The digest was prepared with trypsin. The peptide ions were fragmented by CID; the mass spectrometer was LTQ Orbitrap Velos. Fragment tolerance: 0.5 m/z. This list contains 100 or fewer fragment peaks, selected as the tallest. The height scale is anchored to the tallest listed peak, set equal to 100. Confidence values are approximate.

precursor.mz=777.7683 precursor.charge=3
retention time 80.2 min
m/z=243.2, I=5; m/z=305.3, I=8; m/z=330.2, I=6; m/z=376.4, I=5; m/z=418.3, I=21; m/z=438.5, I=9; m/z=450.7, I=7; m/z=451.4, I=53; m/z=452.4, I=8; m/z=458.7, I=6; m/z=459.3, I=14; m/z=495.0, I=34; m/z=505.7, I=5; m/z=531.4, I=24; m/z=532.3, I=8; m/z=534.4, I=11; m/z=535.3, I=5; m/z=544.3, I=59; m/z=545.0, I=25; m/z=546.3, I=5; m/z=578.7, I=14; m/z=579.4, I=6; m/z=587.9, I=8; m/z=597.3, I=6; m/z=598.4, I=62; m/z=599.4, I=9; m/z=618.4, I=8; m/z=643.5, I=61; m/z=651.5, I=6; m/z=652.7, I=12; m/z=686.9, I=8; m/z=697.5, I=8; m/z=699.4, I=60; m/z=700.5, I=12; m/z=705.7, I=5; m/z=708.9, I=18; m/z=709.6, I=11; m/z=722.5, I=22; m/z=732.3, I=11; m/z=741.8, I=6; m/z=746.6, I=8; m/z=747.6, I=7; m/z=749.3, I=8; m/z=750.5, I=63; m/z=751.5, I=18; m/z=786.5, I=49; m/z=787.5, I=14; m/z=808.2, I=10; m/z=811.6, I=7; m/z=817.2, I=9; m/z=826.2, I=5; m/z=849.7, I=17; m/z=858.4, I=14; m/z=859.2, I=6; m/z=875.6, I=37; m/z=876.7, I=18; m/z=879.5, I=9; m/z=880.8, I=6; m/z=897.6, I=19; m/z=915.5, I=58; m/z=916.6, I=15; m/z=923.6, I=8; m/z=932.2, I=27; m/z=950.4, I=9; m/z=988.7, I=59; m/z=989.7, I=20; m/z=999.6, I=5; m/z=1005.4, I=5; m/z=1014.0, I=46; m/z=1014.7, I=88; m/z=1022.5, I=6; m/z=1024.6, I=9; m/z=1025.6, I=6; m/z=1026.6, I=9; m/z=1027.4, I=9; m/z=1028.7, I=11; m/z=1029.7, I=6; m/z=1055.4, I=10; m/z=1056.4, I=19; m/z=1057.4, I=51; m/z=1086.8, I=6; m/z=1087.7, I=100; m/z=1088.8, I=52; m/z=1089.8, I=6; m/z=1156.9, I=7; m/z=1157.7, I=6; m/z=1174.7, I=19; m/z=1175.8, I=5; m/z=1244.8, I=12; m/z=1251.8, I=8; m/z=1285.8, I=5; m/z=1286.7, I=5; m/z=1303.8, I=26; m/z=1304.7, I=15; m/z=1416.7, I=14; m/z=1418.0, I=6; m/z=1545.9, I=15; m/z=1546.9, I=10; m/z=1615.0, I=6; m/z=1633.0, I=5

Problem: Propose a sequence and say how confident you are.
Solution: (+304.21)-LLSQELVSELESTM(+15.99)K(+304.21) (prob. 0.99)

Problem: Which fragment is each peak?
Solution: 418.3: b1+, 438.5: b5++, 451.4: y1+, 452.4: y1+ M+1, 495.0: b6++, 531.4: b2+, 532.3: b2+ M+1, 544.3: b7++, 587.9: b8++, 598.4: y2+, 599.4: y2+ M+1, 618.4: b3+, 643.5: b9-H2O++, 652.7: b9++, 699.4: y3+, 700.5: y3+ M+1, 708.9: b10++, 746.6: b4+, 786.5: y4+, 787.5: y4+ M+1, 817.2: b12++, 875.6: b5+, 876.7: b5+ M+1, 897.6: y5-H2O+, 915.5: y5+, 916.6: y5+ M+1, 932.2: b14-H2O++, 988.7: b6+, 989.7: b6+ M+1, 1028.7: y6+, 1029.7: y6+ M+1, 1087.7: b7+, 1088.8: b7+ M+1, 1174.7: b8+, 1175.8: b8+ M+1, 1244.8: y8+, 1285.8: b9-H2O+, 1286.7: b9-NH3+, 1303.8: b9+, 1304.7: b9+ M+1, 1545.9: b11+, 1546.9: b11+ M+1, 1615.0: b12-H2O+, 1633.0: b12+

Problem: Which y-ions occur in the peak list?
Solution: y1, y2, y3, y4, y5, y6 and y8.

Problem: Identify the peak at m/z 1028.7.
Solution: The ion y6+ gives the peak at m/z 1028.7; it corresponds to the last 6 residues (LESTMK), charge 1+.

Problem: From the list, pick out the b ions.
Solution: b1, b2, b3, b4, b5, b6, b7, b8, b9, b10, b11 and b12.

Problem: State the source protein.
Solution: GRIP and coiled-coil domain-containing protein 2 (Gcc2, D3ZZL9, Rattus norvegicus), residues 542 to 556.